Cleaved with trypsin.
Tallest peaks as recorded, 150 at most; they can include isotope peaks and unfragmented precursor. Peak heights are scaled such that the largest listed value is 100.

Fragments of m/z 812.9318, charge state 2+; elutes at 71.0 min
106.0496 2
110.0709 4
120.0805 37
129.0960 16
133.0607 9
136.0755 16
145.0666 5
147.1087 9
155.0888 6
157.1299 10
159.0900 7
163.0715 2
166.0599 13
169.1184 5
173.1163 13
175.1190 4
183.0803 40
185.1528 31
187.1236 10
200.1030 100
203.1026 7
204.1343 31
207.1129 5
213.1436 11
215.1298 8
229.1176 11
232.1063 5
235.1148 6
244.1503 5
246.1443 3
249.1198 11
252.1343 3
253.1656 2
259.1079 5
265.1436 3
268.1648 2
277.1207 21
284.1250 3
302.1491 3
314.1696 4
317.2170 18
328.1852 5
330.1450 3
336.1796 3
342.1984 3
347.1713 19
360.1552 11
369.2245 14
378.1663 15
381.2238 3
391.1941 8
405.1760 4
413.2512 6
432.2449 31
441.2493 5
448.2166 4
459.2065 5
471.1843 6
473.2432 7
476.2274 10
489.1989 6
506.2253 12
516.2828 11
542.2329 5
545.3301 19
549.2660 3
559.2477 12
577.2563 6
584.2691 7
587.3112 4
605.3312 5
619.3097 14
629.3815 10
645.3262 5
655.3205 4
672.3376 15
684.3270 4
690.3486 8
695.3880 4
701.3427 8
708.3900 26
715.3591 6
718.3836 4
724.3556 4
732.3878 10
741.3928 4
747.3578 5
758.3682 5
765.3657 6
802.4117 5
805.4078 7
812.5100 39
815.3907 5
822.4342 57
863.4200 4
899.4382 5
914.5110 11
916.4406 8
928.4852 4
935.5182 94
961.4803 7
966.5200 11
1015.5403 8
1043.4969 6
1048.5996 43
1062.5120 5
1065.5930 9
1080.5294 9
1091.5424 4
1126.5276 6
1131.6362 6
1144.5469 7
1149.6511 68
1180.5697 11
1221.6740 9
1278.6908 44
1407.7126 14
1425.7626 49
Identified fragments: 204.13 -> y2; 317.22 -> y3; 432.24 -> y4; 545.33 -> y5; 708.39 -> y6; 822.43 -> y7; 935.52 -> y8; 1048.60 -> y9; 1149.65 -> y10; 1278.69 -> y11; 1425.76 -> y12; 200.10 -> b2; 347.17 -> b3; 577.26 -> b5; 690.35 -> b6; 1080.53 -> b9; 805.41 -> y7-NH3; 1131.64 -> y10-H2O; 330.15 -> b3-NH3; 559.25 -> b5-H2O; 672.34 -> b6-H2O; 549.27 -> a5; 229.12 -> internal ID; 360.16 -> internal FET-H2O; 378.17 -> internal FET; 391.19 -> internal LNY; 405.18 -> internal QFE; 506.23 -> internal QFET; 120.08 -> F immonium; 136.08 -> Y immonium
Rank 1: AQFETILNYIDIGK
Reliability: firm
Mods: none; Theoretical neutral mass: 1623.8508 Da; Precursor error: -1.1 ppm; Bonds covered: 11 of 13; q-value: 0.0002; Observed mass: 1623.849 Da; Residues whose order the peaks leave open: A1-Q2, G13-K14